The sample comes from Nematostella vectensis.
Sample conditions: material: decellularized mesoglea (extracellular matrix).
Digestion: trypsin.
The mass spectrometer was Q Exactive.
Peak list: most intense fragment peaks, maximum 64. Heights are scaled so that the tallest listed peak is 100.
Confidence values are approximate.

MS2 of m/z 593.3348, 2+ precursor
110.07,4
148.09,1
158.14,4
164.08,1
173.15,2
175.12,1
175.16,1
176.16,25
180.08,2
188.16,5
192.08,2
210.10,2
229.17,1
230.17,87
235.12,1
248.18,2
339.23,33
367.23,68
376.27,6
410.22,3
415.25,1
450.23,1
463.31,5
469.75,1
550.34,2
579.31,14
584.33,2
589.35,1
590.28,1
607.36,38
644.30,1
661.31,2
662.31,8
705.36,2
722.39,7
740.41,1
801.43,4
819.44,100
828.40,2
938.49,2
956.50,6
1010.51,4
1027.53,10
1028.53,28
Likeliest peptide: (tmt)-HPDGSSK(tmt) - 0.99
Chemical formula: C45[13C]8H86N12[15N]2O16; Calculated monoisotopic mass: 1184.6555 Da; Mass error: -0.4 ppm; Matched intensity: 76%; Cleavages seen: 6 of 6; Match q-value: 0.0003; From protein: Uncharacterized protein (NEMVEDRAFT_v1g237806, A7RF99); Species: Nematostella vectensis; Order not fixed by the main ion series: none
Peak identities:
m/z 110.07: imm(H)
m/z 230.17: tag ion
m/z 339.23: a1
m/z 367.23: b1
m/z 376.27: y1
m/z 410.22: y6 2+
m/z 463.31: y2
m/z 550.34: y3
m/z 579.31: b3
m/z 584.33: parent-H2O 2+
m/z 589.35: y4-H2O
m/z 607.36: y4
m/z 705.36: b5-H2O
m/z 722.39: y5
m/z 801.43: y6-H2O
m/z 819.44: y6